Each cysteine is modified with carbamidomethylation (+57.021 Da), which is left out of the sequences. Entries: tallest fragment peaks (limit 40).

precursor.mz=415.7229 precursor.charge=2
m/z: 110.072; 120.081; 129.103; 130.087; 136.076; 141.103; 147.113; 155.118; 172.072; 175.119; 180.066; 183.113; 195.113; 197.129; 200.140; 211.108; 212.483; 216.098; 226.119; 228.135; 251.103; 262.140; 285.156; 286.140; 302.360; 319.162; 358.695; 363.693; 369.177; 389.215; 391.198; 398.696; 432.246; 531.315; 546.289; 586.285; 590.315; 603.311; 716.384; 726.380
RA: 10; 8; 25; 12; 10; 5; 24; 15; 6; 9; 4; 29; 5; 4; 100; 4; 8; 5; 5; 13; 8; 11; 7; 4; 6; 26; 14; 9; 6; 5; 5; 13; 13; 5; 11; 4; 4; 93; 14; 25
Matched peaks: 200.140 a2, 603.311 y6, 319.162 y3, 129.103 y1-H2O, 147.113 y1, 228.135 b2, 432.246 y4, 130.087 y1-NH3, 546.289 y5, 262.140 y2, 285.156 b3, 172.072 GN internal, 286.140 LGD internal, 211.108 b2-NH3, 586.285 y6-NH3
Proposed peptides:
#1 NLGNLGDK 0.99
PTMs: none
Stretches of unproven order: N1-L2

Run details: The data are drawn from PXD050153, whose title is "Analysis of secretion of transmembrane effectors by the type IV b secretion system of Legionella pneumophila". Species: Legionella pneumophila. The peptides come from proteins digested with trypsin. Tandem mass spectra were obtained on Q Exactive by means of HCD fragmentation.